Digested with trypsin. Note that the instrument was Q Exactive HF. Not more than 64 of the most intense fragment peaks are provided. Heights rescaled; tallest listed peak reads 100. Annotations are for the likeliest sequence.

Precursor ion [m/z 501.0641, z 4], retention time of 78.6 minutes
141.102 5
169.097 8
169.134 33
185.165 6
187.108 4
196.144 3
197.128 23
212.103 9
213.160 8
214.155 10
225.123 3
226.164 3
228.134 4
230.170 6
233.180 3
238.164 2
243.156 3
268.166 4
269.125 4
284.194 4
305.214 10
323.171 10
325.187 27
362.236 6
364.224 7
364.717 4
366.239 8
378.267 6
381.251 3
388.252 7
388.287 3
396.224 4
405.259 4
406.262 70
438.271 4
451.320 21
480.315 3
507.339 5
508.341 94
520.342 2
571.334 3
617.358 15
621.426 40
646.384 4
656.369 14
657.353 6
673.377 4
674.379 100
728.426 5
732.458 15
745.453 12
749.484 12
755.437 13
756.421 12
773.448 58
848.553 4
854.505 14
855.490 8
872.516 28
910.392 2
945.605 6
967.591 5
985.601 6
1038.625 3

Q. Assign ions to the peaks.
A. b4 674.379; y2 508.341; b1 406.262; b5 773.448; y3 621.426; internal PV-CO 169.134; b6 872.516; internal PVQ 325.187; internal PV 197.128; y1 451.320; b3 617.358; y4-NH3 732.458; b4-H2O 656.369; b6-H2O 854.505; b5-H2O 755.437; y4 749.484; b5-NH3 756.421; a5 745.453; cleaved tag 305.214; internal PN 212.103; internal VL 213.160; b6-NH3 855.490; internal AP 169.097; y6 945.605; a1 378.267; internal VL-CO 185.165; b4-NH3 657.353; b7 985.601; internal AP-CO 141.102; b7-H2O 967.591; a4 646.384; internal APV 268.166; y5 848.553; internal PNG 269.125; internal APVQ 396.224; internal VQ 228.134; internal PVQL 438.271; internal VLAP 381.251; y1++ 226.164; b8-H2O 1038.625

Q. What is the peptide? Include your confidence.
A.
- (+304.21)-TPNGVVLAPVQLGK(+304.21) (prob. 99%)

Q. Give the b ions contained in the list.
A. b1, b3, b4, b5, b6 and b7.

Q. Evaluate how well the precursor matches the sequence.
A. Calc. m/z 501.0643, error -0.3 ppm.

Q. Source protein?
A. Cytoplasmic dynein 1 heavy chain 1 (Dync1h1, P38650), residues 2642 to 2655; it is shared, with other genes numbering 1.